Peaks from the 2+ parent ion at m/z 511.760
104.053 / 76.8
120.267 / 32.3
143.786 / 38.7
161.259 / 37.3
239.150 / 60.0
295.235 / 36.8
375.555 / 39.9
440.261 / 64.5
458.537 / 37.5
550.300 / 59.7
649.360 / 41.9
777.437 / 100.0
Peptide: GGMGAVMGSKK - good
Modified residues: none | Formula: C41H75N13O13S2 | Calculated monoisotopic mass: 1021.5049 Da | Intensity explained: 45% | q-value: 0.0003 | Observed mass: 1021.505 Da
What each peak is: 104.05 -> imm M, 550.30 -> y5, 649.36 -> y6, 777.44 -> y8

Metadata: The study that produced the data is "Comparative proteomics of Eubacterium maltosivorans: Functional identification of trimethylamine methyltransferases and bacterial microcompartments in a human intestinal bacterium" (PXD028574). Sample source (organism): Eubacterium maltosivorans. The sample: material: cells; medium: basal medium with 2.5 g/L peptone and 2.5 g/L yeast extract; treatment: carnitine; dose: 20 mM; time: late exponential phase. enzyme=trypsin. Setup: Orbitrap Exploris 480, HCD.